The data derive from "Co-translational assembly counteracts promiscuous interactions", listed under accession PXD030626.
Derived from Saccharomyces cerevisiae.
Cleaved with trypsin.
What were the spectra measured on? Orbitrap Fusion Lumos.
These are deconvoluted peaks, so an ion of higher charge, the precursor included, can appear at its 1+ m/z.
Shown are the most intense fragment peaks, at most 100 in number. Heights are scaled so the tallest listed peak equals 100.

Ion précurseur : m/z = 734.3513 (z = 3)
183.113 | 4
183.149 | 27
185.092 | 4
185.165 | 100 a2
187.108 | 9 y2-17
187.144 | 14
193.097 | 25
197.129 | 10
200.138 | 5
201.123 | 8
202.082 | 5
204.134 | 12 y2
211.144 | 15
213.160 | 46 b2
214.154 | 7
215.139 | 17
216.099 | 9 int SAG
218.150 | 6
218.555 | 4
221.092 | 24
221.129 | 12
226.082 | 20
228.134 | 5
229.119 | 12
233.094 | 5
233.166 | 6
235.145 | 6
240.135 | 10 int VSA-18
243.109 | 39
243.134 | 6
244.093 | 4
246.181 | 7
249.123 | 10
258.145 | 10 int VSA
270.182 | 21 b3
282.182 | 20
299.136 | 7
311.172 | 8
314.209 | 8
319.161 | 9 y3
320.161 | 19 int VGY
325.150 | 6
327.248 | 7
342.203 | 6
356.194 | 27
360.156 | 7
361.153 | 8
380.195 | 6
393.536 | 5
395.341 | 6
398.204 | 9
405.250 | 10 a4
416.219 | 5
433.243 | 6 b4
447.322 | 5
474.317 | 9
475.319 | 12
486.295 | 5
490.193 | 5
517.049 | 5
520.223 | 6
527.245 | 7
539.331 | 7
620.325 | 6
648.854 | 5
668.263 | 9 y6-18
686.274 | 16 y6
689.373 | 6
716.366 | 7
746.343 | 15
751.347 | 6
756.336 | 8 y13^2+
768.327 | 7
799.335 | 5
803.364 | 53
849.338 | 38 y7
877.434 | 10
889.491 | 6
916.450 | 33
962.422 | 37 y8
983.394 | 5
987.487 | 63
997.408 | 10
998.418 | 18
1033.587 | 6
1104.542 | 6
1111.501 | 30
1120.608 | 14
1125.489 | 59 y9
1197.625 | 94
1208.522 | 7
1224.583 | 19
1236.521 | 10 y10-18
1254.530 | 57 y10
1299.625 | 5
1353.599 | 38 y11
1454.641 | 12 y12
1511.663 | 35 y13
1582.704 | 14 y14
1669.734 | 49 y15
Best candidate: LVGYVSAGTVEYLYS(+27.99)HDDGK
Estimated confidence: probable, 85%
Alternative assignments: n/a
Mass error: -0.2 ppm
Cleavages seen: 15 of 19
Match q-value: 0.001
Source protein: Acetyl-CoA carboxylase (ACC1, Q00955)
Position in protein: 355-374
Organism: Saccharomyces cerevisiae
Neutral mass: 2200.032 Da